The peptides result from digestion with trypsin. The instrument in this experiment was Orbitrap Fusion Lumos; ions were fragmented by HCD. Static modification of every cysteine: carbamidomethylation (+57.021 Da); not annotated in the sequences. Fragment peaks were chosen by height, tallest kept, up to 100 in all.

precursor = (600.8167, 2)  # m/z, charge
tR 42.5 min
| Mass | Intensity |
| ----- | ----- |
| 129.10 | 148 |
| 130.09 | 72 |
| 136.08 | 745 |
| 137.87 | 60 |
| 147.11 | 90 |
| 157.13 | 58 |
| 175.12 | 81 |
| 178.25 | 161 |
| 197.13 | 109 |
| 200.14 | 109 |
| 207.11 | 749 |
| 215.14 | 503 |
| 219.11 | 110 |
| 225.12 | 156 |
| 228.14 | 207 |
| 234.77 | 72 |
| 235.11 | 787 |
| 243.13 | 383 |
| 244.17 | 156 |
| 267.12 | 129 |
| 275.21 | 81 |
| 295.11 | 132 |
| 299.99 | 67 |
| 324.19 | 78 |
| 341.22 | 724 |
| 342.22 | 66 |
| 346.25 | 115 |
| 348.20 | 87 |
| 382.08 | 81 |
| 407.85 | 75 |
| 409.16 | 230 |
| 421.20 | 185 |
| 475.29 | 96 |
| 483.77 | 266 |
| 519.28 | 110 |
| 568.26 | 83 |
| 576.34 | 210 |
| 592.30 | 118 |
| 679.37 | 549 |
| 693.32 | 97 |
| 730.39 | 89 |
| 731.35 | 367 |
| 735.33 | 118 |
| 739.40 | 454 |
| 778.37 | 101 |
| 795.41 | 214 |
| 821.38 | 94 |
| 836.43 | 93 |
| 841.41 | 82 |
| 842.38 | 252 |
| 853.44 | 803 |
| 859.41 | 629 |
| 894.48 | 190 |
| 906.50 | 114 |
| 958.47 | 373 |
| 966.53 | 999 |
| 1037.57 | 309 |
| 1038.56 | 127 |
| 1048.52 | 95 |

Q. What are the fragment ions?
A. 129.10 [y1-H2O], 130.09 [y1-NH3], 136.08 [imm(Y)], 147.11 [y1], 200.14 [int AK], 207.11 [a2], 228.14 [int LN], 235.11 [b2], 275.21 [y2], 346.25 [y3], 348.20 [b3], 475.29 [y4], 483.77 [y8++], 576.34 [y5], 739.40 [y6], 853.44 [y7], 966.53 [y8], 1037.57 [y9]

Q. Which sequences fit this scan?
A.
* YALNYTEAKK (secure, 99%)
Probably mixed in: ELVQEM[Oxidation]NPPK [z=2] - 243.13 [b2], 244.17 [y2], 341.22 [y3], 731.35 [y6], 859.41 [y7], 958.47 [y8]